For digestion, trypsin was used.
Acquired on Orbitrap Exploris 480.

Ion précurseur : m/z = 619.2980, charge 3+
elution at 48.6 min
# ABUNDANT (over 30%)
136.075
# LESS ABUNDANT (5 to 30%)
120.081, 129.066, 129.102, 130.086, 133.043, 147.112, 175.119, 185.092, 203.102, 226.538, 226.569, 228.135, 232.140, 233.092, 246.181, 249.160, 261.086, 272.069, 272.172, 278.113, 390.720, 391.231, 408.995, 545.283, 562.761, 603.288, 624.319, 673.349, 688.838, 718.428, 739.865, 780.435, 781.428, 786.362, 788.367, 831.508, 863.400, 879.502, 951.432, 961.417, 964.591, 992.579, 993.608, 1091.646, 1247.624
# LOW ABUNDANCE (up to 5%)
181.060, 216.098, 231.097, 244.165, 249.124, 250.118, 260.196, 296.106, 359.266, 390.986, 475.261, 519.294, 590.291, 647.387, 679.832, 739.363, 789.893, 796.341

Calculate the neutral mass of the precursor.
The value is 1854.872 Da, the product of (m/z − 1.00728) and 3.

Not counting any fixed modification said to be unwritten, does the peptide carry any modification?
No reportable modification.

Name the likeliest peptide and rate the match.
YNTTEGDDELAKQMIK
ID confidence: confident, 99%

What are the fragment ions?
y1-H2O (129.102), y1-NH3 (130.086), imm Y (136.075), y1 (147.112), a2 (250.118), y2 (260.196), b2-NH3 (261.086), b2 (278.113), y3 (391.231), y4 (519.294), y11++ (624.319), y5 (647.387), y12-H2O++ (679.832), y12++ (688.838), y6 (718.428), y13++ (739.363), y13++ iso1 (739.865), y14++ (789.893), y7 (831.508), y11 (1247.624)

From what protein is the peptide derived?
Transcriptional regulator with HTH domain and aminotransferase domain (Ferpe_0343, H9UAE1), residues 67 to 82.

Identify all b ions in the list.
b2.

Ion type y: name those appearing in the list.
y1, y2, y3, y4, y5, y6, y7, y11, y12, y13 and y14.

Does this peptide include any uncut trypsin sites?
Missed after K12; count 1.